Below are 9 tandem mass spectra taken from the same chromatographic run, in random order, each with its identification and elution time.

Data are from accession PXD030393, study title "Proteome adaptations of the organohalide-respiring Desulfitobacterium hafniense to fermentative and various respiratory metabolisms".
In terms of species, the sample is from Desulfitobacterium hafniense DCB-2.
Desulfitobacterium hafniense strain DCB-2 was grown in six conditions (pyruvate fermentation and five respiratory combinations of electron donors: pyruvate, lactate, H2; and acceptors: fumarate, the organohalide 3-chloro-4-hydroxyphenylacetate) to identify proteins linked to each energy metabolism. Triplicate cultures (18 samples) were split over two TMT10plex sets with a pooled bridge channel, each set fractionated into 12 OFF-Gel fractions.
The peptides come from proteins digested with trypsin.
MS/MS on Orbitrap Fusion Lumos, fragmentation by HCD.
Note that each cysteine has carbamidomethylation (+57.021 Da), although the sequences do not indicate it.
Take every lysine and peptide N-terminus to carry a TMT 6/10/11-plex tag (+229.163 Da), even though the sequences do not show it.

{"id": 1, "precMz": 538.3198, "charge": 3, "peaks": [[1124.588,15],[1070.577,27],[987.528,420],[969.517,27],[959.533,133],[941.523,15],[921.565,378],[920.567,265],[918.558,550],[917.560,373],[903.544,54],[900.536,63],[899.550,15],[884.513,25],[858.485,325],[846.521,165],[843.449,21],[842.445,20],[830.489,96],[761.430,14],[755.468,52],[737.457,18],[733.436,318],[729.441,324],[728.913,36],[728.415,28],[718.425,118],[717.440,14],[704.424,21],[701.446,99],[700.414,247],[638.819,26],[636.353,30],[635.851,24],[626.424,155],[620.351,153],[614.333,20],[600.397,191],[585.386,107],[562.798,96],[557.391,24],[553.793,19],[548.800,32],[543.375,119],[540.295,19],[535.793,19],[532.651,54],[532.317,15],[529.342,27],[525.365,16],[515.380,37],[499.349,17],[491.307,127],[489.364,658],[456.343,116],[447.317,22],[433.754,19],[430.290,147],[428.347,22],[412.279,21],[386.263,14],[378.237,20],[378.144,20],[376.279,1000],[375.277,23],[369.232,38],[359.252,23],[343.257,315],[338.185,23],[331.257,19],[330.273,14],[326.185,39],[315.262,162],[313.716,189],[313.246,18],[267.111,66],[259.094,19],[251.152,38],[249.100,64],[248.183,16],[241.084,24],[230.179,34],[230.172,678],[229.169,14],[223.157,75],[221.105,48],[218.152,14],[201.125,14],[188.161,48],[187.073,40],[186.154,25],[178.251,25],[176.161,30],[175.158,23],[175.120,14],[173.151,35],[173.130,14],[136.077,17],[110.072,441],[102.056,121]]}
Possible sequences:
- LSLGEEEHIK (confidence 0.99)
Explained peaks: y(1) at 376.279 | y(2) at 489.364 | y(3) at 626.424 | y(3)(2+) at 313.716 | y(4) at 755.468 | y(4)(2+) at 378.237 | y(5) at 884.513 | y(7) at 1070.577 | y(7)(2+) at 535.793 | y(9)(2+) at 635.851 | b(1) at 343.257 | b(2) at 430.290 | b(3) at 543.375 | b(4) at 600.397 | b(5) at 729.441 | b(6) at 858.485 | b(7) at 987.528 | b(8) at 1124.588 | b(8)(2+) at 562.798 | y(1)-17 at 359.252 | y(4)-18 at 737.457 | y(4)-18(2+) at 369.232 | y(5)-18(2+) at 433.754 | b(2)-18 at 412.279 | b(3)-18 at 525.365 | b(7)-18 at 969.517 | b(8)-18(2+) at 553.793 | a(1) at 315.262 | a(3) at 515.380 | a(5) at 701.446 | a(6) at 830.489 | a(7) at 959.533 | precursor-18(3+) at 532.317 | int. SL-28 at 173.130 | int. GE at 187.073 | int. SL at 201.125 | int. HI-28 at 223.157 | int. EE-18 at 241.084 | int. EH-18 at 249.100 | int. HI at 251.152 | int. EE at 259.094 | int. EH at 267.111 | imm(E) at 102.056 | imm(H) at 110.072 | cleaved tag at 230.172 | y(9)(2+) iso1 at 636.353
tR = 76.4 min

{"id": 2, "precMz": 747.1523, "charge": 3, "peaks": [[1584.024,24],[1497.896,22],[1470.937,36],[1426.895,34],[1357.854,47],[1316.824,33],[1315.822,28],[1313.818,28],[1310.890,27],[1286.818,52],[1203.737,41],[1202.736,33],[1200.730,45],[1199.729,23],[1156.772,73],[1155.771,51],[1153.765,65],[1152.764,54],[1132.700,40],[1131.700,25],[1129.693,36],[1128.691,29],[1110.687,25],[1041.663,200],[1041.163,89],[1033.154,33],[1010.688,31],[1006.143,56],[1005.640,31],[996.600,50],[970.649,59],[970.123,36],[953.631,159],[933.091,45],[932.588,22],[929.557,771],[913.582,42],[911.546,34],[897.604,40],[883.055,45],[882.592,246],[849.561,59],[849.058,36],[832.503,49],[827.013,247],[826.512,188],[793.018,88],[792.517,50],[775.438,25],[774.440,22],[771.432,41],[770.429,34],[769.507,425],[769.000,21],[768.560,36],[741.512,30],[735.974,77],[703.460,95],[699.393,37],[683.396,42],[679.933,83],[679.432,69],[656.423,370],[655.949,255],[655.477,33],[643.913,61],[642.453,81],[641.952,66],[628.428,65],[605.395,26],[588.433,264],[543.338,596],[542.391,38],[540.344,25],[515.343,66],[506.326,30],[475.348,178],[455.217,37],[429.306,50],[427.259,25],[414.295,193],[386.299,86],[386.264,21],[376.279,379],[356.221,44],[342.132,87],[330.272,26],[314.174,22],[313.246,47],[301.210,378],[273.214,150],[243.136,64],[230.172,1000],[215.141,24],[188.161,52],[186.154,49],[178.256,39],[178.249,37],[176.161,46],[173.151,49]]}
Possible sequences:
- AIEIILAKPEDIVK (confidence 0.99)
Explained peaks: y(1) at 376.279 | y(2) at 475.348 | y(3) at 588.433 | y(4) at 703.460 | y(5) at 832.503 | y(6) at 929.557 | y(7) at 1286.818 | y(7)(2+) at 643.913 | y(8) at 1357.854 | y(8)(2+) at 679.432 | y(9) at 1470.937 | y(9)(2+) at 735.974 | y(10) at 1584.024 | y(10)(2+) at 792.517 | y(11)(2+) at 849.058 | y(12)(2+) at 913.582 | y(13)(2+) at 970.123 | b(1) at 301.210 | b(2) at 414.295 | b(3) at 543.338 | b(4) at 656.423 | b(5) at 769.507 | b(6) at 882.592 | b(7) at 953.631 | b(8) at 1310.890 | b(8)(2+) at 655.949 | b(10)(2+) at 769.000 | b(11)(2+) at 826.512 | b(12)(2+) at 883.055 | b(13)(2+) at 932.588 | y(6)-18 at 911.546 | a(1) at 273.214 | a(2) at 386.299 | a(3) at 515.343 | a(4) at 628.428 | a(5) at 741.512 | int. IE-28 at 215.141 | int. IE at 243.136 | int. PED at 342.132 | int. IEI at 356.221 | int. AK at 429.306 | int. PEDI at 455.217 | int. LAK at 542.391 | int. ILAK at 655.477 | int. KPED at 699.393 | cleaved tag at 230.172 | y(8)(2+) iso1 at 679.933 | y(10)(2+) iso1 at 793.018 | b(11)(2+) iso1 at 827.013 | y(11)(2+) iso1 at 849.561 | b(13)(2+) iso1 at 933.091
tR = 110.5 min

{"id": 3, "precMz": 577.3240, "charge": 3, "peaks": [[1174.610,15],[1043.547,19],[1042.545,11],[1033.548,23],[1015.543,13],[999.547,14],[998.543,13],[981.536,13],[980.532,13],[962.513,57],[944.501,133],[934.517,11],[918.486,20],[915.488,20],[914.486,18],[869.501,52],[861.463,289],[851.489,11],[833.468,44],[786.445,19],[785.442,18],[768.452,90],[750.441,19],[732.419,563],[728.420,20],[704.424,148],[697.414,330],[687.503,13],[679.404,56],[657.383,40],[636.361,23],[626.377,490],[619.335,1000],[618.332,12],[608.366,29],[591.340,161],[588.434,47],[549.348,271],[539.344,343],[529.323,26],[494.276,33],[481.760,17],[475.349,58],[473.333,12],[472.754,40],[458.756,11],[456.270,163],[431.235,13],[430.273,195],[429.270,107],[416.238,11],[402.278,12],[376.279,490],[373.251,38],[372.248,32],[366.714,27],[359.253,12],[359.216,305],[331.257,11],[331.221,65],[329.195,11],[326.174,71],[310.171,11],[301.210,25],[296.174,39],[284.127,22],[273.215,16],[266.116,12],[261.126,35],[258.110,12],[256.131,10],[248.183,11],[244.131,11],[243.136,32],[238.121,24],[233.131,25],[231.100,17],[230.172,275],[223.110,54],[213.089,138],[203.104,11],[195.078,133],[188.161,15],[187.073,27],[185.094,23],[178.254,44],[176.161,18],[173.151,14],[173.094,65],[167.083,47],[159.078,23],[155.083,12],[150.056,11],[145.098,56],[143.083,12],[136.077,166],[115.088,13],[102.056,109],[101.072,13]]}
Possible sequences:
- EPYIETAASYK (confidence 0.99)
Explained peaks: y(1) at 376.279 | y(2) at 539.344 | y(3) at 626.377 | y(4) at 697.414 | y(5) at 768.452 | y(6) at 869.501 | y(7) at 998.543 | b(1) at 359.216 | b(2) at 456.270 | b(3) at 619.335 | b(4) at 732.419 | b(5) at 861.463 | b(6) at 962.513 | b(7) at 1033.548 | y(1)-17 at 359.253 | y(3)-18 at 608.366 | y(4)-18 at 679.404 | y(5)-18 at 750.441 | y(6)-18 at 851.489 | y(7)-18 at 980.532 | b(6)-18 at 944.501 | b(7)-18 at 1015.543 | a(1) at 331.221 | a(3) at 591.340 | a(4) at 704.424 | a(5) at 833.468 | a(6) at 934.517 | int. AA-28 at 115.088 | int. AA at 143.083 | int. TA-28 at 145.098 | int. TA-18 at 155.083 | int. AS at 159.078 | int. TA at 173.094 | int. ET-28 at 203.104 | int. ET-18 at 213.089 | int. ET at 231.100 | int. PY-28 at 233.131 | int. IE at 243.136 | int. TAA at 244.131 | int. PY at 261.126 | imm(E) at 102.056 | imm(Y) at 136.077 | cleaved tag at 230.172 | y(7)-18 iso1 at 981.536 | y(7) iso1 at 999.547
Probably co-isolated: EGLQAGEQVIVK (3+, m/z 577.02): b(2) at 416.238 | y(2) at 475.349 | b(3) at 529.323 | y(3) at 588.434 | b(4) at 657.383 | y(4) at 687.503 | b(5) at 728.420 | b(6) at 785.442 | b(7) at 914.486 | b(8) at 1042.545
tR = 82.6 min

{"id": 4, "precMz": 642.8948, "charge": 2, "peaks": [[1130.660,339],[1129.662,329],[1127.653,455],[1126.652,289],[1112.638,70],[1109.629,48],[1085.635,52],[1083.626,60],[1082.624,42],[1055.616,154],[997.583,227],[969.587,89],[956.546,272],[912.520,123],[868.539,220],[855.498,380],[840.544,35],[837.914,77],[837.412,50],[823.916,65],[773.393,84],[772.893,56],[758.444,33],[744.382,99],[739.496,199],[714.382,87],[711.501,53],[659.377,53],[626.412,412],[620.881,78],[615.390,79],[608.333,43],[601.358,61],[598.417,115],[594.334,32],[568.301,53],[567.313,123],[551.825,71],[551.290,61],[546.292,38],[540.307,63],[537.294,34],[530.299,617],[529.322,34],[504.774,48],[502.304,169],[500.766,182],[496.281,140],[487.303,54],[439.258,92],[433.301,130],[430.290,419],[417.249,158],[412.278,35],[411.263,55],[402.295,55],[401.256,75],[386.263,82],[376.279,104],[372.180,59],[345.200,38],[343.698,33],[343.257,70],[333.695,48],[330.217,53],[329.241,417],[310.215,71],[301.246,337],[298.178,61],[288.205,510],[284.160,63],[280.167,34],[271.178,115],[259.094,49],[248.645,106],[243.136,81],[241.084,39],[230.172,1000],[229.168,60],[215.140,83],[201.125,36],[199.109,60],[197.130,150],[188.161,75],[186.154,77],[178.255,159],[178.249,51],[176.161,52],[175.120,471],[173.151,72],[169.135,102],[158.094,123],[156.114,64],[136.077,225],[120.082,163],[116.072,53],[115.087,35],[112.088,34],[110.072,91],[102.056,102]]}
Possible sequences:
- VTPVLEELR (confidence 0.99)
Explained peaks: y(1) at 175.120 | y(2) at 288.205 | y(3) at 417.249 | y(4) at 546.292 | y(5) at 659.377 | y(6) at 758.444 | y(7) at 855.498 | y(8) at 956.546 | b(1) at 329.241 | b(2) at 430.290 | b(4) at 626.412 | b(5) at 739.496 | b(6) at 868.539 | b(7) at 997.583 | y(1)-17 at 158.094 | y(2)-17 at 271.178 | b(2)-18 at 412.278 | a(1) at 301.246 | a(2) at 402.295 | a(4) at 598.417 | a(5) at 711.501 | a(6) at 840.544 | a(7) at 969.587 | int. TPV-18 at 280.167 | int. TPV at 298.178 | int. PVL at 310.215 | int. LEE at 372.180 | int. TPVL at 411.263 | int. PVLE at 439.258 | int. PVLEE at 568.301 | imm(E) at 102.056 | imm(R-17) at 112.088 | cleaved tag at 230.172
tR = 92.3 min

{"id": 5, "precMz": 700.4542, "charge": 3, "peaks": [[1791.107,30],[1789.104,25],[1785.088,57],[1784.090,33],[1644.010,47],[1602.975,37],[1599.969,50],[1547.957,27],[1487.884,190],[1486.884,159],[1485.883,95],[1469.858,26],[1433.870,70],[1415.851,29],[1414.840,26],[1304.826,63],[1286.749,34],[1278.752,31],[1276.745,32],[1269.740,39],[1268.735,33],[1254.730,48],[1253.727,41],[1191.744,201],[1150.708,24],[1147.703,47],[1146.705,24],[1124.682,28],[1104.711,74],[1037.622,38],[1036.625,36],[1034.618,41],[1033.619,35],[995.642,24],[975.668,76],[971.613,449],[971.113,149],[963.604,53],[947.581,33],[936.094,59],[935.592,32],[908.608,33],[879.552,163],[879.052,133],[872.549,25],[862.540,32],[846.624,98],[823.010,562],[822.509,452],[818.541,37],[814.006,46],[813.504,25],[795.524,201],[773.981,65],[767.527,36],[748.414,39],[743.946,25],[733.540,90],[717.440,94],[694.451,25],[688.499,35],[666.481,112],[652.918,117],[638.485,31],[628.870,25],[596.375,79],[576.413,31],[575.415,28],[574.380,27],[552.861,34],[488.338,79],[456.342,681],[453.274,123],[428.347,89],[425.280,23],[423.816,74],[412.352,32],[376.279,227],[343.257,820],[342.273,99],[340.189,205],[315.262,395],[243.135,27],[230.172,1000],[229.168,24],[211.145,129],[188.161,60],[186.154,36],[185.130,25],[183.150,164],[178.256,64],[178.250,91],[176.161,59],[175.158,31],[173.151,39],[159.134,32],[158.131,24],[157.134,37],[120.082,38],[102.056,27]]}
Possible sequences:
- ILPIEISEELKK (confidence 0.99)
Explained peaks: y(1) at 376.279 | y(2) at 733.540 | y(3) at 846.624 | y(3)(2+) at 423.816 | y(4) at 975.668 | y(4)(2+) at 488.338 | y(5) at 1104.711 | y(5)(2+) at 552.861 | y(6) at 1191.744 | y(6)(2+) at 596.375 | y(7) at 1304.826 | y(7)(2+) at 652.918 | y(8) at 1433.870 | y(8)(2+) at 717.440 | y(9)(2+) at 773.981 | y(10) at 1644.010 | y(10)(2+) at 822.509 | y(11)(2+) at 879.052 | b(1) at 343.257 | b(2) at 456.342 | b(4) at 666.481 | b(5) at 795.524 | b(6) at 908.608 | b(7) at 995.642 | b(8) at 1124.682 | b(9) at 1253.727 | b(11)(2+) at 862.540 | y(8)-18 at 1415.851 | y(10)-18(2+) at 813.504 | a(1) at 315.262 | a(2) at 428.347 | a(4) at 638.485 | a(5) at 767.527 | precursor-18(3+) at 694.451 | int. LP-28 at 183.150 | int. LP at 211.145 | int. IE at 243.135 | int. PIE at 340.189 | int. LPIE at 453.274 | imm(E) at 102.056 | cleaved tag at 230.172 | y(10)-18(2+) iso1 at 814.006 | y(10)(2+) iso1 at 823.010 | y(11)(2+) iso1 at 879.552 | b(9) iso1 at 1254.730
tR = 109.3 min

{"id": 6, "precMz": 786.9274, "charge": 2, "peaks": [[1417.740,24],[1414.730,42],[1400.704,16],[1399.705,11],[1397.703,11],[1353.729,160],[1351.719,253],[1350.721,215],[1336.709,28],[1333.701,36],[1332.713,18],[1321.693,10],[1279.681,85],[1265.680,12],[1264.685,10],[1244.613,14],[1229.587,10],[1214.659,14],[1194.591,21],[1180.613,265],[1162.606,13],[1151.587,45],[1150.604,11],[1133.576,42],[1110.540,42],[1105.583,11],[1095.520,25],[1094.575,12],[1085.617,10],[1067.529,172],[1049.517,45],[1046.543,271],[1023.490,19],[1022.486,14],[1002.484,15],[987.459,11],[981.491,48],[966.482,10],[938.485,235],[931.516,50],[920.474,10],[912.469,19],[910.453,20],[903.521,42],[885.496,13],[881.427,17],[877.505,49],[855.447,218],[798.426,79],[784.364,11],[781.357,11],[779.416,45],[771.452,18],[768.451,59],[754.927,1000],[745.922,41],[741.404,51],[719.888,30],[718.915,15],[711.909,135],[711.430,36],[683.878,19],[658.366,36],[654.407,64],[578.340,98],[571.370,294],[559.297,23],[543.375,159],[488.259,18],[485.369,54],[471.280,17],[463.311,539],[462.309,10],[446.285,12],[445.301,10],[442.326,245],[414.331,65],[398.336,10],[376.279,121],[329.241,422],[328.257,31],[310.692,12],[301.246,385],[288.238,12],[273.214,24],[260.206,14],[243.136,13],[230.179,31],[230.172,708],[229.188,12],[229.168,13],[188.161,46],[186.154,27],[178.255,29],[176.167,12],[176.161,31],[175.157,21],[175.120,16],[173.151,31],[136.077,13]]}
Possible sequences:
- VLEM(+15.99)GGYDSK (confidence 0.99)
Explained peaks: y(1) at 376.279 | y(2) at 463.311 | y(3) at 578.340 | y(4) at 741.404 | y(5) at 798.426 | y(6) at 855.447 | y(7) at 1002.484 | y(9) at 1244.613 | b(1) at 329.241 | b(2) at 442.326 | b(3) at 571.370 | b(8) at 1110.540 | y(2)-18 at 445.301 | y(2)-17 at 446.285 | y(7)-64 at 938.485 | y(8)-64 at 1067.529 | y(9)-64 at 1180.613 | b(4)-64 at 654.407 | b(5)-64 at 711.430 | b(6)-64 at 768.451 | b(7)-64 at 931.516 | b(8)-64 at 1046.543 | b(9)-64 at 1133.576 | a(1) at 301.246 | a(2) at 414.331 | a(3) at 543.375 | precursor-64(2+) at 754.927 | imm(Y) at 136.077 | cleaved tag at 230.172
tR = 73.1 min

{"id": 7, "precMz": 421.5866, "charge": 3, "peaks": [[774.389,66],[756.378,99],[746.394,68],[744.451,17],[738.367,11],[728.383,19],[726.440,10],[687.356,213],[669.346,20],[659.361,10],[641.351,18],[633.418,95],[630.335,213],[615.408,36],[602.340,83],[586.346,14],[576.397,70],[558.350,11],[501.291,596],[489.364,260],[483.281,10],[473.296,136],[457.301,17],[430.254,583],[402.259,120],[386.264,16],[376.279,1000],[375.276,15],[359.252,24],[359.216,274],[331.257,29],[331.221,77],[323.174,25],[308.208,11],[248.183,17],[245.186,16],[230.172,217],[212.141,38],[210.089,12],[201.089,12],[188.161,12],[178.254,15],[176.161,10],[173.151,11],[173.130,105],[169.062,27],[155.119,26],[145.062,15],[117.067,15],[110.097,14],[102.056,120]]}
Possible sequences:
- EAAEGSLK (confidence 0.99)
Explained peaks: y(1) at 376.279 | y(2) at 489.364 | y(2)(2+) at 245.186 | y(3) at 576.397 | y(4) at 633.418 | b(1) at 359.216 | b(2) at 430.254 | b(3) at 501.291 | b(4) at 630.335 | b(5) at 687.356 | b(6) at 774.389 | y(1)-17 at 359.252 | y(4)-18 at 615.408 | y(4)-18(2+) at 308.208 | y(5)-18 at 744.451 | b(3)-18 at 483.281 | b(5)-18 at 669.346 | b(6)-18 at 756.378 | a(1) at 331.221 | a(2) at 402.259 | a(3) at 473.296 | a(4) at 602.340 | a(5) at 659.361 | a(6) at 746.394 | int. GS-28 at 117.067 | int. GS at 145.062 | int. AE at 201.089 | imm(E) at 102.056 | cleaved tag at 230.172
tR = 60.8 min

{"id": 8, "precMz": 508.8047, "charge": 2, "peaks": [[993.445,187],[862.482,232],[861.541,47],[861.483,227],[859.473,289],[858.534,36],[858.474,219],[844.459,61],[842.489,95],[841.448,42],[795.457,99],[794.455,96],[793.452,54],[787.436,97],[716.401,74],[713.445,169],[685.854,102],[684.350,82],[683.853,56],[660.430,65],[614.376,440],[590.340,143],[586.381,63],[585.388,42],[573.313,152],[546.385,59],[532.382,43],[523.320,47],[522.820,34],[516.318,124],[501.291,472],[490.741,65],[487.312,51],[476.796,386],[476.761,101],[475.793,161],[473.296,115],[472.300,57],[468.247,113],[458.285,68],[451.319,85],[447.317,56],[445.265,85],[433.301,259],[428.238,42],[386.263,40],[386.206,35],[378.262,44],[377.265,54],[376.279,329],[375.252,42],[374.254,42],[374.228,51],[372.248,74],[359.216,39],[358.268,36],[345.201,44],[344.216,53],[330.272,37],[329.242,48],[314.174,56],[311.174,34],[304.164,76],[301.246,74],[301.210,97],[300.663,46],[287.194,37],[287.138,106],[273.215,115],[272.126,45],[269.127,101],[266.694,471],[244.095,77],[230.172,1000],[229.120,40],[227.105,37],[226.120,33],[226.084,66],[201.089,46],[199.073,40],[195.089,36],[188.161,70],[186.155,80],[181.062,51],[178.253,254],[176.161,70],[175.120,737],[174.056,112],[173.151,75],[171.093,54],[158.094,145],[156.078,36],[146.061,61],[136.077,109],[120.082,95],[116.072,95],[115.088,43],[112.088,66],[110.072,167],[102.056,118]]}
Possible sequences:
- AAELVER (confidence 0.98)
Explained peaks: y(1) at 175.120 | y(2) at 304.164 | y(4) at 516.318 | y(6) at 716.401 | b(1) at 301.210 | b(2) at 372.248 | b(3) at 501.291 | b(4) at 614.376 | b(5) at 713.445 | b(6) at 842.489 | y(1)-17 at 158.094 | y(2)-17 at 287.138 | y(3)-17 at 386.206 | a(1) at 273.215 | a(3) at 473.296 | a(4) at 586.381 | int. AEL at 314.174 | imm(E) at 102.056 | imm(R-17) at 112.088 | cleaved tag at 230.172
tR = 62.5 min

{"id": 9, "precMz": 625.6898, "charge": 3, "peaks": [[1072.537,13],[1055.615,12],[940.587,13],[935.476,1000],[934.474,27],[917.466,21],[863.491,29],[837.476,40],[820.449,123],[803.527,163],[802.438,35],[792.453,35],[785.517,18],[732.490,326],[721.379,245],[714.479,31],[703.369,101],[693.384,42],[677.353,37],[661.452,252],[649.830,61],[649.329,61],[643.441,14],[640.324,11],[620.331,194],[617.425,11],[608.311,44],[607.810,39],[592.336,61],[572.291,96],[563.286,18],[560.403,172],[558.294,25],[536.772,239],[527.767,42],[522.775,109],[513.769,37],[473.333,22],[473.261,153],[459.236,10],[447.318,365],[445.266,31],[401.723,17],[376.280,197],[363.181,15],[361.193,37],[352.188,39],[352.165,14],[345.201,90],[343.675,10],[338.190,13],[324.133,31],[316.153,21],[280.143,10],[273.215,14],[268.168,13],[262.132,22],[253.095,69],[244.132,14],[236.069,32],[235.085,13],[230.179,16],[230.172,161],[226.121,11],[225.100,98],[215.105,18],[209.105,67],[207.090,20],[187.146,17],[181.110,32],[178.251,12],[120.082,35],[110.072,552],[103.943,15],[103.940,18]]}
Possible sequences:
- DQFTVDHAATIAK (confidence 0.99)
Explained peaks: y(1) at 376.280 | y(2) at 447.318 | y(3) at 560.403 | y(4) at 661.452 | y(5) at 732.490 | y(6) at 803.527 | y(7) at 940.587 | y(8) at 1055.615 | b(1) at 345.201 | b(2) at 473.261 | b(3) at 620.331 | b(4) at 721.379 | b(5) at 820.449 | b(6) at 935.476 | b(7) at 1072.537 | b(7)(2+) at 536.772 | b(8)(2+) at 572.291 | b(9)(2+) at 607.810 | y(4)-18 at 643.441 | y(5)-18 at 714.479 | y(6)-18 at 785.517 | b(4)-18 at 703.369 | b(5)-18 at 802.438 | b(6)-18 at 917.466 | b(7)-18(2+) at 527.767 | b(8)-18(2+) at 563.286 | b(10)-18(2+) at 649.329 | a(2) at 445.266 | a(3) at 592.336 | a(4) at 693.384 | a(5) at 792.453 | int. HA-28 at 181.110 | int. HA at 209.105 | int. VD at 215.105 | int. DH-28 at 225.100 | int. AAT-18 at 226.121 | int. AAT at 244.132 | int. DH at 253.095 | int. HAA at 280.143 | int. TVD at 316.153 | int. DHA at 324.133 | int. VDH at 352.165 | imm(H) at 110.072 | imm(F) at 120.082 | cleaved tag at 230.172 | b(9)(2+) iso1 at 608.311 | b(10)-18(2+) iso1 at 649.830
tR = 75.2 min